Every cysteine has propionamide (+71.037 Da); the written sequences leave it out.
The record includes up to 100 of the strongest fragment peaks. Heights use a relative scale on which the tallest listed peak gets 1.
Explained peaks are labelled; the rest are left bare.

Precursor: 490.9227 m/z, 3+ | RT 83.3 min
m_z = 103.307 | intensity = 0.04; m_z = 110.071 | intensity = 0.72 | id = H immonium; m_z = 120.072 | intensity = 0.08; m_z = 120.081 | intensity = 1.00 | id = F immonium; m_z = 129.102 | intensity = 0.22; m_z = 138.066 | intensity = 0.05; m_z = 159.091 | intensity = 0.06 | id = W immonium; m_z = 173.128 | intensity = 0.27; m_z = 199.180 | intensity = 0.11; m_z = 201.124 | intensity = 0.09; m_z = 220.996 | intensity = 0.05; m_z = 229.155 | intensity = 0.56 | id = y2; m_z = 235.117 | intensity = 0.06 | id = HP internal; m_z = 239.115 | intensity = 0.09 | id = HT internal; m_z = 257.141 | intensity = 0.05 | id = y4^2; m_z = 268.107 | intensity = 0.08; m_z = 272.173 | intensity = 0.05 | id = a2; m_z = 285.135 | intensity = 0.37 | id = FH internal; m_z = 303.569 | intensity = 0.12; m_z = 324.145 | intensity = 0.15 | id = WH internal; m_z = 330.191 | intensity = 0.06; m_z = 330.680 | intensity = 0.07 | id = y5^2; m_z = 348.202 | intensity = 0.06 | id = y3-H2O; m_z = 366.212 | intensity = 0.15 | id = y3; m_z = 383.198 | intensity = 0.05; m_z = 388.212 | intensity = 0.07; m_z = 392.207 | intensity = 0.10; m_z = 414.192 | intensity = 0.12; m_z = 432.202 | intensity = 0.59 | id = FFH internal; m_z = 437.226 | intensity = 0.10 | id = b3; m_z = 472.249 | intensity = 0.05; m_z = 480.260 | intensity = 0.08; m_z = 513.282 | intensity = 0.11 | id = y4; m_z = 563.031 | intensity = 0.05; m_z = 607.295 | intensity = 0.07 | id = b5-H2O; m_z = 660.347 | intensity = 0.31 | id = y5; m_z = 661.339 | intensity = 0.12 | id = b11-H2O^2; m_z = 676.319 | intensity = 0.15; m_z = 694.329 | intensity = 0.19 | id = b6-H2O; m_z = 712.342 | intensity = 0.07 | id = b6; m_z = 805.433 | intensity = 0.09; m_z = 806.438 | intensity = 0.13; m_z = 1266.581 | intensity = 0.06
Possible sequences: {"LWHTSSVFFHPL": 0.99}
Mods: none
Precursor error: +0.5 ppm
Explained intensity: 70%
Bonds covered: 6 of 11
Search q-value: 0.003
Precursor neutral mass: 1469.746 Da

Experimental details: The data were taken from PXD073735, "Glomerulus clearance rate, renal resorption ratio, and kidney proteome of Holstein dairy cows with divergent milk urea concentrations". Sample origin: Bos taurus. Recorded for this sample: strain: German Holstein; material: kidney cortex and medulla; medium: total mixed ration, 15% crude protein. Protease used: trypsin. The spectra were recorded on Q Exactive HF.